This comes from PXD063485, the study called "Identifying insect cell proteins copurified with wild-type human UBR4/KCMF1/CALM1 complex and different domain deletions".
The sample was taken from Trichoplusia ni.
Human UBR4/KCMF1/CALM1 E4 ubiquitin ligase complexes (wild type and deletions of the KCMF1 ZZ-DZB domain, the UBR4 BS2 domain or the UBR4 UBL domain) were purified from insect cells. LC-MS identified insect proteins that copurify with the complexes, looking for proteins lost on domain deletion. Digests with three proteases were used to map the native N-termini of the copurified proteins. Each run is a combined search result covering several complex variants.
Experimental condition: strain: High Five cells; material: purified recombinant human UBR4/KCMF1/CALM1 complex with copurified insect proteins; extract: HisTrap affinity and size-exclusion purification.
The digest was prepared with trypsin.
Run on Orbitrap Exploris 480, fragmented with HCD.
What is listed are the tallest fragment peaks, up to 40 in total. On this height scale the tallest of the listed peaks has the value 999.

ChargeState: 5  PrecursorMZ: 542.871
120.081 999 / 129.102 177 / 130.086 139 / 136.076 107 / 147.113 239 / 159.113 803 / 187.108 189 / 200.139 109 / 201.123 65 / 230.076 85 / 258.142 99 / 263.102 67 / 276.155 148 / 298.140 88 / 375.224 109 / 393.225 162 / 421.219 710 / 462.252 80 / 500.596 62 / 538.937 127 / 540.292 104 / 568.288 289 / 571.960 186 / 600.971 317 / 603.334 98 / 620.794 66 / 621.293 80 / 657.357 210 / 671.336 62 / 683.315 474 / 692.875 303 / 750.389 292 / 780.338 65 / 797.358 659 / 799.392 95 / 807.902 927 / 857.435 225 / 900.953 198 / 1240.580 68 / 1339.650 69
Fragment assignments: 147.113 (y1 +K), 276.155 (y2 +E), 375.224 (y3 +V), 603.334 (y5 +EV), 657.357 (y11^2+), 692.875 (y12^2+ +A), 462.252 (y12^3+), 750.389 (y13^2+ +D), 500.596 (y13^3+), 807.902 (y14^2+ +D), 538.937 (y14^3+), 857.435 (y15^2+ +V), 571.960 (y15^3+), 900.953 (y16^2+ +S), 600.971 (y16^3+), 421.219 (b3 +RTY), 568.288 (b4 +F), 683.315 (b5 +D), 797.358 (b6 +N), 129.102 (y1-18), 130.086 (y1-17), 258.142 (y2-18), 799.392 (y14-17^2+), 780.338 (b6-17), 393.225 (a3), 540.292 (a4), 159.113 (internal-SV-28), 187.108 (internal-SV), 201.123 (internal-LS), 230.076 (internal-DN), 263.102 (internal-FD), 120.081 (imm F), 136.076 (imm Y)
Proposed peptide: RTYFDNLSVDDAPKRDVDEVVEK 0.99
Mods: none | Chemical formula: C117H184N32O42 | Calculated monoisotopic mass: 2709.3246 Da | Intensity explained: 94% | Bond coverage: 14 of 22 | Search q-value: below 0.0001 | Measured neutral mass: 2709.319 Da | Order not shown by the fragments: R1-Y3, P13-D18, E19-V20